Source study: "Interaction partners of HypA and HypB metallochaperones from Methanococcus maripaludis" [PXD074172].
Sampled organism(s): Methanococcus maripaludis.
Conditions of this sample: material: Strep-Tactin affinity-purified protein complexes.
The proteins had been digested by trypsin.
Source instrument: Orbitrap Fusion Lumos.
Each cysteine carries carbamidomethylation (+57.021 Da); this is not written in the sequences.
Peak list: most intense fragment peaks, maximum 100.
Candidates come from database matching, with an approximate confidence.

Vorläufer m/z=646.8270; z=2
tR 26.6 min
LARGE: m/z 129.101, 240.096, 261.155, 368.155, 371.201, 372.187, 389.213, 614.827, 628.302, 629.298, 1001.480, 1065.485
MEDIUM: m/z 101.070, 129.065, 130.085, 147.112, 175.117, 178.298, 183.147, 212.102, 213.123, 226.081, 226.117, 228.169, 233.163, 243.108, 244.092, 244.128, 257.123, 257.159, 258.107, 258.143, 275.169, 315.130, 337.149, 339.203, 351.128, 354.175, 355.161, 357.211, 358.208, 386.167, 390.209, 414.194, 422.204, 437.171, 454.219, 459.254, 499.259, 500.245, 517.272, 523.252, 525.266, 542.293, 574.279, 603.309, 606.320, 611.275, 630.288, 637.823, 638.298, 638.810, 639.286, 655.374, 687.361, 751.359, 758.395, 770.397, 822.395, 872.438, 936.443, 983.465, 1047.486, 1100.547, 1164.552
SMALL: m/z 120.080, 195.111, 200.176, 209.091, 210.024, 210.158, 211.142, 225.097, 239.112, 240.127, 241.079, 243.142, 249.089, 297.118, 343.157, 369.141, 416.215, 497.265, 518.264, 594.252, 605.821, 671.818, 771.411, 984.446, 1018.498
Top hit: KVENAIDTM[Oxidation]QK - near certain, 99%
Mods: oxidation on M9 | Elemental formula: C53H93N15O20S | Calculated mass: 1291.6442 Da | Precursor error: -3.7 ppm | Bonds covered: 10 of 10 | Order taken from the database: none
Peak identities: y(1)-H2O = 129.101 | precursor-CH4SO++ = 614.827 | y(9)-CH4SO = 1001.480 | y(9) = 1065.485 | y(4) = 523.252 | y(8) = 936.443 | b(7) = 770.397 | y(6) = 751.359 | y(10) = 1164.552 | y(1) = 147.112 | y(8)-CH4SO = 872.438 | y(4)-CH4SO = 459.254 | y(2) = 275.169 | y(6)-CH4SO = 687.361 | b(2) = 228.169 | y(10)-CH4SO = 1100.547 | y(5)-CH4SO = 574.279 | immonium Q = 101.070 | y(7) = 822.395 | y(3) = 422.204 | y(2)-NH3 = 258.143 | b(3) = 357.211 | b(6) = 655.374 | y(7)-CH4SO = 758.395 | y(2)-H2O = 257.159 | int ENA = 315.130 | b(5) = 542.293 | precursor-H2O++ = 637.823 | b(3)-H2O = 339.203 | b(4)-NH3 = 454.219 | y(1)-NH3 = 130.085 | y(3)-CH4SO = 358.208 | b(5)-NH3 = 525.266 | int VENA = 414.194 | y(9)-H2O = 1047.486 | b(2)-H2O = 210.158 | int ENA-H2O = 297.118 | a(2) = 200.176 | int VEN = 343.157 | b(2)-NH3 = 211.142 | b(9) = 1018.498